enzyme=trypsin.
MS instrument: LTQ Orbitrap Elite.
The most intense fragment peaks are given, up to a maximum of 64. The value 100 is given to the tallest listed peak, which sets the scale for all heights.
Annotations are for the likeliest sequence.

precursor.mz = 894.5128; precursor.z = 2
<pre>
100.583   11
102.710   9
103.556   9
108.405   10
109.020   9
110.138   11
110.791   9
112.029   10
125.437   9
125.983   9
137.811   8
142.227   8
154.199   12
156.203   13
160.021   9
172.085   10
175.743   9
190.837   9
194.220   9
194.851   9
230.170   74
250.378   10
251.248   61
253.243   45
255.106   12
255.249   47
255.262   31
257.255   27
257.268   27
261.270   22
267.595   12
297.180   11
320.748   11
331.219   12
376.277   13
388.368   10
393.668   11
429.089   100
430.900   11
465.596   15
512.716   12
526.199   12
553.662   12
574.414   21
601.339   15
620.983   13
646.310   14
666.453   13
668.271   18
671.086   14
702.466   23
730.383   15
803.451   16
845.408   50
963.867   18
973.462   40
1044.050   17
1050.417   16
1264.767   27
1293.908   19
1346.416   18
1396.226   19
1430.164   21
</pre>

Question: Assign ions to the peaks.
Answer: 376.277 (y1), 574.414 (y3), 702.466 (y4), 601.339 (b3), 730.383 (b4), 845.408 (b5), 973.462 (b6), 331.219 (a1), 230.170 (cleaved tag)

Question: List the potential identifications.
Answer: (+229.16)-ELEEDQIQVVK(+229.16)
Reliability: near certain, 99%